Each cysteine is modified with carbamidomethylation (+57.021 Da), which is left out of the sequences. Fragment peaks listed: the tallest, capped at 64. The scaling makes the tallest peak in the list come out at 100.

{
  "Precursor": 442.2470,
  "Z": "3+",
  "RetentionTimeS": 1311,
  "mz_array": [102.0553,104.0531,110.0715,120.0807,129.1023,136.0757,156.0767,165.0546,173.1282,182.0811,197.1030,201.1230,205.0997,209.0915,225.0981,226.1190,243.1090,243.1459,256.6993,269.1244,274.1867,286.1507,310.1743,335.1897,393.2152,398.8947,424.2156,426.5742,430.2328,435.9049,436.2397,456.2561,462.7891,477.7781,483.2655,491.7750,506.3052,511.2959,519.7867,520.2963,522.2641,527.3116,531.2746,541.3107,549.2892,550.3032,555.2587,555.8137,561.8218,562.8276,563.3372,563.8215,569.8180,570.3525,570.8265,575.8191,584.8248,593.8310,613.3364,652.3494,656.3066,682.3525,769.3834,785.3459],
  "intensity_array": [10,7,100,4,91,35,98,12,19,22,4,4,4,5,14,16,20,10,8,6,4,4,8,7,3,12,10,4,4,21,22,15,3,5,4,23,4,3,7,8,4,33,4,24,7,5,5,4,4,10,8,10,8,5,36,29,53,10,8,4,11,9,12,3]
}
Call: VKKALETMNKY
Conf.: 0.99
Formula: C59H101N15O17S
Theoretical neutral mass: 1323.7221 Da
Mass error: -2.2 ppm
Bonds covered: 8 of 10
Explained peaks:
182.0811 → y1
310.1743 → y2
424.2156 → y3
555.2587 → y4
656.3066 → y5
785.3459 → y6
549.2892 → y9++
613.3364 → y10++
563.3372 → b10-H2O++
563.8215 → b10-NH3++
436.2397 → parent-H2O+++
102.0553 → E immonium
104.0531 → M immonium
136.0757 → Y immonium

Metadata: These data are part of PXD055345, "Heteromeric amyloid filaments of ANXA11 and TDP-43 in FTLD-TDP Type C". Derived from Homo sapiens. Digestion enzyme: chymotrypsin. Acquisition details: instrument Q Exactive Plus, fragmentation HCD.